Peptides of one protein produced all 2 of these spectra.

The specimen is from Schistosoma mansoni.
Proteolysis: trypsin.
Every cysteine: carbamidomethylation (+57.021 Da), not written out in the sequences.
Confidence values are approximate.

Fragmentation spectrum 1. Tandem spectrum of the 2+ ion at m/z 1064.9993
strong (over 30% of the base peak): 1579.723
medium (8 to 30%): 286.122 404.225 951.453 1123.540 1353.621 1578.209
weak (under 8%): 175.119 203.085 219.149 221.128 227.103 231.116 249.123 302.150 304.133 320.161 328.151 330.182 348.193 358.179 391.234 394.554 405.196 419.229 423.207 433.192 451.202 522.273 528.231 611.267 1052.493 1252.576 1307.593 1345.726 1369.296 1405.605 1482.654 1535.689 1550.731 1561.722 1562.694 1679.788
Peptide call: MATFVPETEATPTSFDSAAR (99%)
Fragment assignments: [(175.12, "y1"), (404.23, "y4"), (951.45, "y9"), (1052.49, "y10"), (1123.54, "y11"), (1252.58, "y12"), (1353.62, "y13"), (1579.72, "y15"), (203.09, "b2"), (304.13, "b3"), (451.20, "b4"), (1561.72, "y15-H2O"), (1562.69, "y15-NH3"), (286.12, "b3-H2O"), (433.19, "b4-H2O"), (423.21, "a4"), (221.13, "int. TF-CO"), (227.10, "int. PE"), (249.12, "int. TF"), (302.15, "int. ATF-H2O"), (320.16, "int. ATF"), (328.15, "int. PET"), (330.18, "int. TFV-H2O"), (348.19, "int. TFV"), (419.23, "int. ATFV"), (528.23, "int. PETEA")]

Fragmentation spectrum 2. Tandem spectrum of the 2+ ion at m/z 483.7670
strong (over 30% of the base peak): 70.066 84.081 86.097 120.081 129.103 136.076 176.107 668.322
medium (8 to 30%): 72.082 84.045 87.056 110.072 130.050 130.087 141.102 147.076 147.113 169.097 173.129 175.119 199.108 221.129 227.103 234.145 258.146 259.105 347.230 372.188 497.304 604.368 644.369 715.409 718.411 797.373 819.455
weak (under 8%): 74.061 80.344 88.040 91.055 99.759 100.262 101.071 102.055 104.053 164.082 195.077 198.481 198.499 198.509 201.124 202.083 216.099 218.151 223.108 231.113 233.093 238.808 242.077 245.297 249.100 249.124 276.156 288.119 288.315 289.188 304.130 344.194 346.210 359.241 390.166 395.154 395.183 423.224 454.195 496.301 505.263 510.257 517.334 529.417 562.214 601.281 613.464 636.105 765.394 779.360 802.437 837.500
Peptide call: FTNSGIISK (99%)
Fragment assignments: [(147.11, "y1"), (234.15, "y2"), (347.23, "y3"), (517.33, "y5"), (604.37, "y6"), (718.41, "y7"), (819.46, "y8"), (249.12, "b2"), (129.10, "y1-H2O"), (130.09, "y1-NH3"), (802.44, "y8-NH3"), (231.11, "b2-H2O"), (221.13, "a2"), (258.15, "int. SGI"), (259.11, "int. NSG"), (372.19, "int. NSGI"), (74.06, "Imm-T"), (84.08, "Imm-K-NH3"), (86.10, "Imm-L/I"), (87.06, "Imm-N"), (120.08, "Imm-F")]

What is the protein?
Golgi SNAP receptor complex member 1 (G4VTW5).

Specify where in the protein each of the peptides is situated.
FTNSGIISK (43-51), MATFVPETEATPTSFDSAAR (89-108).

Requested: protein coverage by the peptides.
The coverage comes to 29 of 293 residues, or 10%.